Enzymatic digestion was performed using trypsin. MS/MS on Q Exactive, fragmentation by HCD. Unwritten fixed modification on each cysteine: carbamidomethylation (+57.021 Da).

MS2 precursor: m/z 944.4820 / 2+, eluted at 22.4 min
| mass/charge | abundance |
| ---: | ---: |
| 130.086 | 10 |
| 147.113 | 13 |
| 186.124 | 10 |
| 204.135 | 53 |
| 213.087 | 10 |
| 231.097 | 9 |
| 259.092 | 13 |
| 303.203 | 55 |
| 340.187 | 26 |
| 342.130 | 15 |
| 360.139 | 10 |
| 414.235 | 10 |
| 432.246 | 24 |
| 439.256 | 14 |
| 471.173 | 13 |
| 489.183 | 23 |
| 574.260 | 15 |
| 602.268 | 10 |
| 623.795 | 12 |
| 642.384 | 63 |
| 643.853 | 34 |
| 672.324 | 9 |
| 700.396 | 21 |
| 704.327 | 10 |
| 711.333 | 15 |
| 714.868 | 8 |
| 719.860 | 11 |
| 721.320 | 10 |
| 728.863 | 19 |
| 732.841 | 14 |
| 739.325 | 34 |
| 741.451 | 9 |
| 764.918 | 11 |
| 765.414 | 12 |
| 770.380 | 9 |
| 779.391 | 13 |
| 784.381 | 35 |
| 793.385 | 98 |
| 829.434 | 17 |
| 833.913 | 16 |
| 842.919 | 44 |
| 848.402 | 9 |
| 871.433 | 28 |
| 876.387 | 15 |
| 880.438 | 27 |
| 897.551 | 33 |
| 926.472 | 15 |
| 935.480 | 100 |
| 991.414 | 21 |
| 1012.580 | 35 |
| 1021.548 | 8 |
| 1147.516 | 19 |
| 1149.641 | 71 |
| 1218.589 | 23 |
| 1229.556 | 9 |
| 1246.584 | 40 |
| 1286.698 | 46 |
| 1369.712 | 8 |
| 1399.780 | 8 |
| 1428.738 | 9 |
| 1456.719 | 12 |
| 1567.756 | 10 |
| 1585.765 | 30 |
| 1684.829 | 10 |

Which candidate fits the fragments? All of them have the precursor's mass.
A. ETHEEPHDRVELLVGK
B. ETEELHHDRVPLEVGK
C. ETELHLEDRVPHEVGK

It's B: ETEELHHDRVPLEVGK.

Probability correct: 99%
Peak identities: 147.113 (y1), 204.135 (y2), 303.203 (y3), 432.246 (y4), 642.384 (y6), 741.451 (y7), 897.551 (y8), 1012.580 (y9), 1149.641 (y10), 1286.698 (y11), 643.853 (y11(2+)), 1399.780 (y12), 700.396 (y12(2+)), 764.918 (y13(2+)), 829.434 (y14(2+)), 231.097 (b2), 360.139 (b3), 489.183 (b4), 602.268 (b5), 739.325 (b6), 876.387 (b7), 991.414 (b8), 1147.516 (b9), 574.260 (b9(2+)), 1246.584 (b10), 623.795 (b10(2+)), 672.324 (b11(2+)), 1456.719 (b12), 728.863 (b12(2+)), 1585.765 (b13), 793.385 (b13(2+)), 1684.829 (b14), 842.919 (b14(2+)), 871.433 (b15(2+)), 130.086 (y1-NH3), 186.124 (y2-H2O), 414.235 (y4-H2O), 213.087 (b2-H2O), 342.130 (b3-H2O), 471.173 (b4-H2O), 721.320 (b6-H2O), 1229.556 (b10-NH3), 719.860 (b12-H2O(2+)), 1567.756 (b13-H2O), 784.381 (b13-H2O(2+)), 833.913 (b14-H2O(2+)), 711.333 (a6), 1218.589 (a10), 935.480 (prec-H2O(2+)), 259.092 (internal-EE), 340.187 (internal-PLE), 439.256 (internal-VPLE), 765.414 (y13(2+) 13C)